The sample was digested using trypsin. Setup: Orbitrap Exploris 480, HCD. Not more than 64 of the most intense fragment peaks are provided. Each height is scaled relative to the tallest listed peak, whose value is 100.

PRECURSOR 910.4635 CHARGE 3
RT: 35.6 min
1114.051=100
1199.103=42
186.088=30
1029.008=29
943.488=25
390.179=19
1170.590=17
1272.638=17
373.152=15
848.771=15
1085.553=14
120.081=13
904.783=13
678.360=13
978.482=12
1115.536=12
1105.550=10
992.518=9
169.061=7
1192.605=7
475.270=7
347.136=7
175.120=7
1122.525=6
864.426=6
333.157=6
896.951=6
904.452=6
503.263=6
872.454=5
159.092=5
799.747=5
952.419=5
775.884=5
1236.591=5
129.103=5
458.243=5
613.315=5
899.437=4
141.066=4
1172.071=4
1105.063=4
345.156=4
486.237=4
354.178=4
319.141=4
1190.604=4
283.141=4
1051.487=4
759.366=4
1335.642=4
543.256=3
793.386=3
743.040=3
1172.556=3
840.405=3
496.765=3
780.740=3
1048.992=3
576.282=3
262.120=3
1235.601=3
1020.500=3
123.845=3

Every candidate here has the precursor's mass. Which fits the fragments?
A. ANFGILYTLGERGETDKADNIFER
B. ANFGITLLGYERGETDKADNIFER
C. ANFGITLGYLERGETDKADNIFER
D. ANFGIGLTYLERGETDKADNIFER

Answer: D, ANFGIGLTYLERGETDKADNIFER.

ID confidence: 0.98
Annotation: 120.081 immonium F | 169.061 b2-NH3 | 175.120 y1 | 186.088 b2 | 262.120 internal NF | 319.141 internal NFG | 333.157 b3 | 373.152 b4-NH3 | 390.179 b4 | 475.270 a5 | 486.237 b5-NH3 | 496.765 y8 2+ | 503.263 b5 | 543.256 b6-NH3 | 678.360 y5 | 775.884 y13 2+ | 793.386 y6 | 799.747 y21 3+ | 840.405 y14 2+ | 848.771 y22 3+ | 864.426 y7 | 896.951 y15 2+ | 904.452 p-H2O 3+ | 904.783 p-NH3 3+ | 978.482 y16 2+ | 992.518 y8 | 1020.500 y17-NH3 2+ | 1029.008 y17 2+ | 1085.553 y18 2+ | 1105.063 y19-H2O 2+ | 1105.550 y19-NH3 2+ | 1114.051 y19 2+ | 1170.590 y20 2+ | 1199.103 y21 2+ | 1272.638 y22 2+
Apparently also in the isolation window: DTTLRGDLAPGAGAVFLTDKDSAWEVNFDHEYK (4+, m/z 910.45): 576.282 y4 | 759.366 b7 | 872.454 b8 | 943.488 b9 | 952.419 y7 | 1051.487 y8